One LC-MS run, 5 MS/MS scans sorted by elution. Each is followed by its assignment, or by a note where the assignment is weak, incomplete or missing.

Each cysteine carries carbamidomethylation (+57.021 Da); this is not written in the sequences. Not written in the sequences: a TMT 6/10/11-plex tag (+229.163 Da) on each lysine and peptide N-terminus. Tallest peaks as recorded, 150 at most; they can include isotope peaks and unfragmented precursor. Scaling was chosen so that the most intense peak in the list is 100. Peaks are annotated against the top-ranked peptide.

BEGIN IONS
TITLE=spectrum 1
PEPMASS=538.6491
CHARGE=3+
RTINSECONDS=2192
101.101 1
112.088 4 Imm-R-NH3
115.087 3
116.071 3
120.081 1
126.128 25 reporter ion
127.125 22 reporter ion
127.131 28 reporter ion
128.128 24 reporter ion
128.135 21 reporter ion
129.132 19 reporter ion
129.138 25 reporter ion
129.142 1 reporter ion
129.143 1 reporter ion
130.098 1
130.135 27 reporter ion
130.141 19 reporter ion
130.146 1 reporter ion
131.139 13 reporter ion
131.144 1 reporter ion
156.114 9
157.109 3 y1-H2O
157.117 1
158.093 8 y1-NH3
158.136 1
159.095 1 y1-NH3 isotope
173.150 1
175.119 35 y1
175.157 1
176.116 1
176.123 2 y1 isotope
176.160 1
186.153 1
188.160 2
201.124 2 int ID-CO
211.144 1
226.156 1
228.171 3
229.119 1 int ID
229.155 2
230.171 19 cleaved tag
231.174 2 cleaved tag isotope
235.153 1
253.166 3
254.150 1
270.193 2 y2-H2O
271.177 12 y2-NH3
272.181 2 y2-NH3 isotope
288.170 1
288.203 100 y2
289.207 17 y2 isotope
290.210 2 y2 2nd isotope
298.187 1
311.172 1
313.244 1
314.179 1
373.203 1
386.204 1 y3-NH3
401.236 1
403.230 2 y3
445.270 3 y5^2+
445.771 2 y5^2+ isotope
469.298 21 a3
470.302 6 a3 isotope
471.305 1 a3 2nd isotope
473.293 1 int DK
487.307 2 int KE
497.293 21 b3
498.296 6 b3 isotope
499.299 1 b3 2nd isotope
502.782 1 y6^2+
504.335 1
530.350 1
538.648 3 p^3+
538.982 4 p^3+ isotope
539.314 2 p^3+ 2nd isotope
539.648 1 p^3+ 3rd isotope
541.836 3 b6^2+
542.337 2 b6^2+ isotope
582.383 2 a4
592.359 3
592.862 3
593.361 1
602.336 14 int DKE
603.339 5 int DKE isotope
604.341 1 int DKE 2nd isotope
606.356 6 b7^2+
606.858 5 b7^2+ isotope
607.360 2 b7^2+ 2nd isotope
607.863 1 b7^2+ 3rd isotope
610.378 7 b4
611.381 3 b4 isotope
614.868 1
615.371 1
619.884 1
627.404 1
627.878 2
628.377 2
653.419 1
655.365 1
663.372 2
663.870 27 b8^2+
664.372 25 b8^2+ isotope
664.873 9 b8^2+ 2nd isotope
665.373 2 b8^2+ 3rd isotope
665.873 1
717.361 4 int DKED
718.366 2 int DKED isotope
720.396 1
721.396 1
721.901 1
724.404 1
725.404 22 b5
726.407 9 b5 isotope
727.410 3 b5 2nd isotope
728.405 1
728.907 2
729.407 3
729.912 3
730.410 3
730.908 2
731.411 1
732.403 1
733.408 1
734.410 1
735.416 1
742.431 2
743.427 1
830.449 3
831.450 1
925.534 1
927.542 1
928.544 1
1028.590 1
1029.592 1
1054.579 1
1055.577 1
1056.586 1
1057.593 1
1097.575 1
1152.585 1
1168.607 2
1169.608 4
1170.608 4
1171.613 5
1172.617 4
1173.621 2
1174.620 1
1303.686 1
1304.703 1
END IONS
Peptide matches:
1. D(-18.01)GIIDKEDLR (prob. 85%)
Mass error: +4.0 ppm; Bond coverage: 7 of 9

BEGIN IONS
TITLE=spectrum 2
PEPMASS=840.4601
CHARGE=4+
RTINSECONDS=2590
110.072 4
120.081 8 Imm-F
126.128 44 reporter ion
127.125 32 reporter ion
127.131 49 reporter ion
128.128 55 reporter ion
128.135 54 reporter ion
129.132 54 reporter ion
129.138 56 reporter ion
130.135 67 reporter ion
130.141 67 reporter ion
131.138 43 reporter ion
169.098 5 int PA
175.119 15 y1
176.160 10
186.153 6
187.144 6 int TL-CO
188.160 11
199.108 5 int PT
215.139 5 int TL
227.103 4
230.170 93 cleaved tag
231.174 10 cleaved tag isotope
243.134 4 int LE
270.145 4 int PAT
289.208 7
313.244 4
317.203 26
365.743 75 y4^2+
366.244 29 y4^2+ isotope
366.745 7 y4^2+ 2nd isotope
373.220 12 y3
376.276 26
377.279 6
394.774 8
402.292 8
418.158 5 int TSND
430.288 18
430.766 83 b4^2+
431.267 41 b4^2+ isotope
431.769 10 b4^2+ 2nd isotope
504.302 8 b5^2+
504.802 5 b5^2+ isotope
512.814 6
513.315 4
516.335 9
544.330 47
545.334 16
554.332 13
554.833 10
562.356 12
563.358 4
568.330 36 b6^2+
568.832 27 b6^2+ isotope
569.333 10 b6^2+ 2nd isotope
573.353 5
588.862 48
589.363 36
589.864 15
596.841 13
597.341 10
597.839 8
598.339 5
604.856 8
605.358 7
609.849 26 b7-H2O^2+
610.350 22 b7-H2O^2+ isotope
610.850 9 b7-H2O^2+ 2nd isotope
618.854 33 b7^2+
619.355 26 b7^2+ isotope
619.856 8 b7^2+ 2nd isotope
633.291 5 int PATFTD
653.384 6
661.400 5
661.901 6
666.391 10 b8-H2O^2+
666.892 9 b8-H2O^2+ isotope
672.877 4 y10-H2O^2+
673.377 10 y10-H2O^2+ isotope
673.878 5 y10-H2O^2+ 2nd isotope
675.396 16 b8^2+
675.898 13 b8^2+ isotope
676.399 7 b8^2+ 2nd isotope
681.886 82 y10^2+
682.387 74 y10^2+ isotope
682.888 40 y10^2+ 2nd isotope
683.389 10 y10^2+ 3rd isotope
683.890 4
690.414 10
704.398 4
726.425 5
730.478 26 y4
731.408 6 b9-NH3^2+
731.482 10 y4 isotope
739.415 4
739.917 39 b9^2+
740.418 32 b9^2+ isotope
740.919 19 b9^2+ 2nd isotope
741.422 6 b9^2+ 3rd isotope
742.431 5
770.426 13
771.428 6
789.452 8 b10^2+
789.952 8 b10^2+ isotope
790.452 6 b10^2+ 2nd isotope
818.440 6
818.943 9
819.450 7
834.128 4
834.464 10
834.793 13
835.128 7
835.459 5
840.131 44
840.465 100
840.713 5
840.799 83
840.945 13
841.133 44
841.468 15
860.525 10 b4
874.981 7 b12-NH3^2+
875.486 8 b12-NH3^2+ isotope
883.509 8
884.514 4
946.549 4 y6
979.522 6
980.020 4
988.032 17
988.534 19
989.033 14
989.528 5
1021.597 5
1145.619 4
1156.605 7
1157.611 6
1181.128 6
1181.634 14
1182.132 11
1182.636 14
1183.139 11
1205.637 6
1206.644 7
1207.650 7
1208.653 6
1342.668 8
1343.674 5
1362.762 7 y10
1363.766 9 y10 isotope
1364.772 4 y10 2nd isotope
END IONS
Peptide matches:
1. AKSDFQTLEVTSNDPATFTDKPTR at M+2 (prob. 99%)
Bond coverage: 12 of 23; Source protein: Platelet endothelial cell adhesion molecule (Pecam1, Q08481)

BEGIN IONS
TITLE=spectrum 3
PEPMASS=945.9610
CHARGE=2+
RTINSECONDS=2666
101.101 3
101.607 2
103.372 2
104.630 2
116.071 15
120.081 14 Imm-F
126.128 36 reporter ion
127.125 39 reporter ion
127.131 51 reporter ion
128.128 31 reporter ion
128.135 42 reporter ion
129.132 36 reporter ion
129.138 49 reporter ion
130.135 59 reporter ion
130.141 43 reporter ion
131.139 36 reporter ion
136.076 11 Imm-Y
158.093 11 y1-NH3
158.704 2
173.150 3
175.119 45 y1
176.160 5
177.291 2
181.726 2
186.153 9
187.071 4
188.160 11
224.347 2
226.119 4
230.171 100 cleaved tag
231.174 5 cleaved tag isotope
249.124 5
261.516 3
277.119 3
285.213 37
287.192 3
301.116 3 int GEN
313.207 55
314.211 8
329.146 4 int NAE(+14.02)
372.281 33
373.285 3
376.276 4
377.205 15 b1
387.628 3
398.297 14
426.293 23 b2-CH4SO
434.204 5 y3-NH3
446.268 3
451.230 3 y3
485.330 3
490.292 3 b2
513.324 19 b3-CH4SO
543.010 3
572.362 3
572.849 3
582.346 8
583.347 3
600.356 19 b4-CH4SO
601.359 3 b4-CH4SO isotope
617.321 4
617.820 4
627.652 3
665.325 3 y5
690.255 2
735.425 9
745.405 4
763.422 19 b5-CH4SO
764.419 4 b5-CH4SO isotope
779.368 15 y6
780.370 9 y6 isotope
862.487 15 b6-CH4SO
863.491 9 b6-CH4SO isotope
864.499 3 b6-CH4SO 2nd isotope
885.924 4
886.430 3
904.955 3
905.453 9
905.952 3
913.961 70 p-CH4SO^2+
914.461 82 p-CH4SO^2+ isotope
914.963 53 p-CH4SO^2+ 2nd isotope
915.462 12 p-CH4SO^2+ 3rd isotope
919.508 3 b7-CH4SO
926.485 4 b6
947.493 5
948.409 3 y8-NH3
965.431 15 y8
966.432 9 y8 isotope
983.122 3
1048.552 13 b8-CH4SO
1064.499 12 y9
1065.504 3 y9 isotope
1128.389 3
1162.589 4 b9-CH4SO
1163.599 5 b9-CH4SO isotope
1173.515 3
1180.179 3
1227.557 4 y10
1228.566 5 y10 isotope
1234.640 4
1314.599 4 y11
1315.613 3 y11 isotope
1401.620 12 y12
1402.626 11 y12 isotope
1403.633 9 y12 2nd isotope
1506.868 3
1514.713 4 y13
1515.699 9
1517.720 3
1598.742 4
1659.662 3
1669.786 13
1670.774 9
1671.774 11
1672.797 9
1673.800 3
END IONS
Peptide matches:
1. M(+15.99)ISSYVGENAE(+14.02)FER (prob. 85%)
Mass error: +2.2 ppm; Bond coverage: 10 of 13; Source protein: Succinyl-CoA:3-ketoacid coenzyme A transferase 1, mitochondrial (Oxct1, Q9D0K2)

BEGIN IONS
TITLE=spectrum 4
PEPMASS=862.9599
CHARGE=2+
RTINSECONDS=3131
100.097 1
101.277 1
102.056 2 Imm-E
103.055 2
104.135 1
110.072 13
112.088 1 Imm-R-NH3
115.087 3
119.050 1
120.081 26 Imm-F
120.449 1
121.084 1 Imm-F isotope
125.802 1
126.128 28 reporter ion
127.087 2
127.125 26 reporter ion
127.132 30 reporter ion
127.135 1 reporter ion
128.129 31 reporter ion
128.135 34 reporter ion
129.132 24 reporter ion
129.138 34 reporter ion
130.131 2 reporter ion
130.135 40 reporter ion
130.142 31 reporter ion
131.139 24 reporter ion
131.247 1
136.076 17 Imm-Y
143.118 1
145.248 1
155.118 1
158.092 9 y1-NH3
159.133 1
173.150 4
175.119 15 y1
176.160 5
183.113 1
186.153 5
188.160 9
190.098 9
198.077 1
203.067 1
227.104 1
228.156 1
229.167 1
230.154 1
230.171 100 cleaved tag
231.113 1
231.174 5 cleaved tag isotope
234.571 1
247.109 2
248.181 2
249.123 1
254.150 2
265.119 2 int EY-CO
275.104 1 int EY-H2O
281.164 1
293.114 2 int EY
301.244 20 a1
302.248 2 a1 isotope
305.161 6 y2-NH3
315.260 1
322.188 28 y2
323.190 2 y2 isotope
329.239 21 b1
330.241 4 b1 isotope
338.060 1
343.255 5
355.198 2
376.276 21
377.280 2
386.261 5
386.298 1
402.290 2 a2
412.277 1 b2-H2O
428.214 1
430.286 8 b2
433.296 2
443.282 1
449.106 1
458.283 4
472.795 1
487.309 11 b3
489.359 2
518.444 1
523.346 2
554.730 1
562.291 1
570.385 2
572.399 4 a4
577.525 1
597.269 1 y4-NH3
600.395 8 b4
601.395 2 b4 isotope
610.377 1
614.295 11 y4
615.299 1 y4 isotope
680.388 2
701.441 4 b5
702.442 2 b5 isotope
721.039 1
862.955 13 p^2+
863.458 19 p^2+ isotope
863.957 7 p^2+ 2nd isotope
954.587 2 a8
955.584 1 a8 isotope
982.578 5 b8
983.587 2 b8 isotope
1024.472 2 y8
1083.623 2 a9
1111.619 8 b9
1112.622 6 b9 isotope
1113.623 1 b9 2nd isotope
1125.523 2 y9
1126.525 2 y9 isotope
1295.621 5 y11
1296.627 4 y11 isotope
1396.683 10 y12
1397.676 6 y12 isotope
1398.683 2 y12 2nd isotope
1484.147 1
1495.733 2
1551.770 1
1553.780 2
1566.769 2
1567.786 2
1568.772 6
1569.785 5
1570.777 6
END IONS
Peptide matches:
1. VTGLTE(-18.01)GLEYEFR (prob. 80%)

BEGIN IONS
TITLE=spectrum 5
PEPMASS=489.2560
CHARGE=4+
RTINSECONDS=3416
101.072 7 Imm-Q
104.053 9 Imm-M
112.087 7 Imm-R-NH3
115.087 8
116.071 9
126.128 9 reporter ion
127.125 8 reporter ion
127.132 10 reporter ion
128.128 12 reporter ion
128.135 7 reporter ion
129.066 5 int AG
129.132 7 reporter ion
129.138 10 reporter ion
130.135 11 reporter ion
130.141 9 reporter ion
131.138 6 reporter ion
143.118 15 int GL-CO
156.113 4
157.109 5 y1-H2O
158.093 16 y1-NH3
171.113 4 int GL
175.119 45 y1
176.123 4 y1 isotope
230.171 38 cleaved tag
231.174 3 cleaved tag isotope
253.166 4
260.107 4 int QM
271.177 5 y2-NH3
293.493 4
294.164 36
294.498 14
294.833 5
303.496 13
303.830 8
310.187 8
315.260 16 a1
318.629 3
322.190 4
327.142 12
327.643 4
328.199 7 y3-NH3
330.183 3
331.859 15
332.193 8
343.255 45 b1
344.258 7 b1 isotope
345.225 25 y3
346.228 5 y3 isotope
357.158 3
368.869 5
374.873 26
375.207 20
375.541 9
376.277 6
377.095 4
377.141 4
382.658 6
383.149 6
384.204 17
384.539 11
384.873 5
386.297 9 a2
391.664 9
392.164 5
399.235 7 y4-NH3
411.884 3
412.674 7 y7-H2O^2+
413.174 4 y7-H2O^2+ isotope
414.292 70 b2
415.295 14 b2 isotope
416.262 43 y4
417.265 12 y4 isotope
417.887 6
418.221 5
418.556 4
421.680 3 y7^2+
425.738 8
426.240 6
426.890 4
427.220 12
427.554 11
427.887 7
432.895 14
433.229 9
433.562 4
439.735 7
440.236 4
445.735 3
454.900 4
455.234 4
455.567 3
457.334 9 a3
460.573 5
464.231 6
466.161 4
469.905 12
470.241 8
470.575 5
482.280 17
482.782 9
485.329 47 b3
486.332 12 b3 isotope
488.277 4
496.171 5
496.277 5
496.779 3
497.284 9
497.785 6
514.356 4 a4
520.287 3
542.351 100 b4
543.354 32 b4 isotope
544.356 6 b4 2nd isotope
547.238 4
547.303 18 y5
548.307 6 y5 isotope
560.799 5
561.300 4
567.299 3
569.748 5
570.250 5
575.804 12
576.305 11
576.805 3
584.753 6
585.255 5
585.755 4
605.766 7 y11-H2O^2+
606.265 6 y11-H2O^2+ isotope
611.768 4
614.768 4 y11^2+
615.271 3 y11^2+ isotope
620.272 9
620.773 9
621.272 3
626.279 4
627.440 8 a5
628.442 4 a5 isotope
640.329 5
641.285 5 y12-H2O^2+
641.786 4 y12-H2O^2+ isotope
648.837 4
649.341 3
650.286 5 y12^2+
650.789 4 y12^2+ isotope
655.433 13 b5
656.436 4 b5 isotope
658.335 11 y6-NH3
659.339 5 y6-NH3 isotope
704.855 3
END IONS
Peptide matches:
1. LAAGLAGSLEEQMAGLR with a calcium ion in place of two protons (+37.947 Da); the site is not settled (prob. 90%)
Source protein: Alpha-actinin-3 (Actn3, O88990)

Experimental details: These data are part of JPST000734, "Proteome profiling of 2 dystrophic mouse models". The sample is from Mus musculus. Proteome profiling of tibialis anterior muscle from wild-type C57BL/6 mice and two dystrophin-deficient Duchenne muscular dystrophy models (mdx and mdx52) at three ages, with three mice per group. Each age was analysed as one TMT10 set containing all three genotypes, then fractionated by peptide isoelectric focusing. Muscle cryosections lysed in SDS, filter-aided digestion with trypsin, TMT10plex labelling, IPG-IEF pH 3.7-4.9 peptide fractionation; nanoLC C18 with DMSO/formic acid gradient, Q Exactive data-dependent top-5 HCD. Experimental condition: strain: C57BL/6 background; material: tibialis anterior muscle; health: mixed: healthy and Duchenne muscular dystrophy models; time: 80 weeks of age; multiplexed genotypes: wild type, mdx, mdx52 (3 mice each); fraction: IEF fraction 57. Protease: trypsin. Instrument = Q Exactive; fragmentation = HCD.